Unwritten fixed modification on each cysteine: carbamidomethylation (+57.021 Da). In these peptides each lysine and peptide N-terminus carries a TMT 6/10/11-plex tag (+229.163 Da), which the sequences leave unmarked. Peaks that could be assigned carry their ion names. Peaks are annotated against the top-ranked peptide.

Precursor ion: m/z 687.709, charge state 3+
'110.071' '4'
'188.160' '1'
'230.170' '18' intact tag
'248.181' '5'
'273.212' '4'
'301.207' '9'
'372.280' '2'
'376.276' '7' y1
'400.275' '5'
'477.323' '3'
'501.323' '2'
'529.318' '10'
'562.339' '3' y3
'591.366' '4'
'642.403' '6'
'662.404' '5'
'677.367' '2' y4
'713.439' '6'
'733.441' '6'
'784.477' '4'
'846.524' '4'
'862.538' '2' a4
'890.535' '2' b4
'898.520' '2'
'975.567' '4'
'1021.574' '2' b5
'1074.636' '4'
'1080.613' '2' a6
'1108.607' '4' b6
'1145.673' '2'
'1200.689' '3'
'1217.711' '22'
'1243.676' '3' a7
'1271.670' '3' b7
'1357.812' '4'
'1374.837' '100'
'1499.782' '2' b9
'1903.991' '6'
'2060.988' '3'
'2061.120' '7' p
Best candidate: SKSEMSYIDGEK (0.90)
Modifications: only the fixed ones; Elemental formula: C81[13C]12H152N17[15N]3O29S; Explained intensity: 20%; Bond coverage: 7 of 11; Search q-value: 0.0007; Observed mass: 2060.105 Da

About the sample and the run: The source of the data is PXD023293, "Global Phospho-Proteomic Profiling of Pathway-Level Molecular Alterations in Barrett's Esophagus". Organism: Homo sapiens. Recorded for this sample: material: esophageal biopsy; multiplexed: Barrett's esophagus, paired adjacent normal and non-Barrett's control biopsies. Peptides were generated by digestion with trypsin. Source instrument: Q Exactive HF-X. Fragments with a clear isotope pattern were recalculated as singly charged ions.